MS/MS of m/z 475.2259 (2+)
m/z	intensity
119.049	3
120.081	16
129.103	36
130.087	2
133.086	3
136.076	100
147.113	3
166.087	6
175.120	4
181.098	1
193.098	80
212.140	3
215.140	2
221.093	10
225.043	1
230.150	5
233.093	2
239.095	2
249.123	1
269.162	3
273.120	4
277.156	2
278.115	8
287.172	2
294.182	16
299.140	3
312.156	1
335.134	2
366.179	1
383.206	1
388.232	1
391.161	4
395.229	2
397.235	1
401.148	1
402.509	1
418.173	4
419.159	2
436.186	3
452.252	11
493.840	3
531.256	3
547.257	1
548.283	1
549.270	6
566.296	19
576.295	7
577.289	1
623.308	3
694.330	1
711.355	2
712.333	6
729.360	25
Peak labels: 166.087 = y1, 294.182 = y2, 395.229 = y3, 452.252 = y4, 566.296 = y5, 729.360 = y6, 221.093 = b2, 277.156 = y2-NH3, 548.283 = y5-H2O, 549.270 = y5-NH3, 711.355 = y6-H2O, 712.333 = y6-NH3, 193.098 = a2, 212.140 = TK-H2O internal, 230.150 = TK internal, 269.162 = GTK-H2O internal, 273.120 = NGT internal, 278.115 = YN internal, 287.172 = GTK internal, 335.134 = YNG internal, 436.186 = YNGT internal, 120.081 = Imm-F, 136.076 = Imm-Y
Leading candidate: GYYNGTKF
Estimated confidence: firm
Modifications: none; Share of listed intensity explained: 77%; Cleavages seen: 6 of 7; Source protein: Peptidyl-prolyl cis-trans isomerase-like 1 (PPIL1, Q9Y3C6); Location: 46-53

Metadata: Species: Homo sapiens. The method of fragmentation was HCD.